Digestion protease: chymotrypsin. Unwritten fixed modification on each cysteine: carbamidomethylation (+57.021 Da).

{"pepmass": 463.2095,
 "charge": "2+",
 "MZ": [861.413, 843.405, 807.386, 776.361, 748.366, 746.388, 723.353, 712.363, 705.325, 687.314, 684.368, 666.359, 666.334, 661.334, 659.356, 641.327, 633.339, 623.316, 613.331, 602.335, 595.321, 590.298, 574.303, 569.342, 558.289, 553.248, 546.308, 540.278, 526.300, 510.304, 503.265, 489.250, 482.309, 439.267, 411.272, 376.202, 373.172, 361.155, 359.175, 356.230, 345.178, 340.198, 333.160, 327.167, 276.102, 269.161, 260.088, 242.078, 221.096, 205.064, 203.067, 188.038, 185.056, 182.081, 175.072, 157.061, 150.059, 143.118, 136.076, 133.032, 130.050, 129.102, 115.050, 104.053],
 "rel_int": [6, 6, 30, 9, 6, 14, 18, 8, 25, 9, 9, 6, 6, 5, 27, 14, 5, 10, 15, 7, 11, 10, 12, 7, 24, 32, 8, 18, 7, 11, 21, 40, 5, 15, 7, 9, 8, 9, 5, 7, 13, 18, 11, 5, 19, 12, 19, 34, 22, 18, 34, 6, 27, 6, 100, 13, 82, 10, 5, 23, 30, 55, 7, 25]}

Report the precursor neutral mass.
The m/z less the proton mass (1.00728), all multiplied by 2, is 924.404 Da.

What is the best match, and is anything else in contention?
1. DSGIKGM(ox)AM | 0.99

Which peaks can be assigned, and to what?
| m/z | ion |
|---|---|
| 150.059 | y1+ |
| 221.096 | y2+ |
| 553.248 | y5+ |
| 666.334 | y6+ |
| 723.353 | y7+ |
| 203.067 | b2+ |
| 260.088 | b3+ |
| 373.172 | b4+ |
| 558.289 | b6+ |
| 705.325 | b7+ |
| 776.361 | b8+ |
| 361.155 | y4-CH4SO+ |
| 489.250 | y5-CH4SO+ |
| 602.335 | y6-CH4SO+ |
| 659.356 | y7-CH4SO+ |
| 746.388 | y8-CH4SO+ |
| 185.056 | b2-H2O+ |
| 242.078 | b3-H2O+ |
| 540.278 | b6-H2O+ |
| 641.327 | b7-CH4SO+ |
| 687.314 | b7-H2O+ |
| 712.363 | b8-CH4SO+ |
| 175.072 | a2+ |
| 345.178 | a4+ |
| 748.366 | a8+ |
| 205.064 | int. GM(ox) |
| 276.102 | int. GM(ox)A |
| 333.160 | int. KGM(ox) |
| 356.230 | int. GIKG |
| 104.053 | immonium M |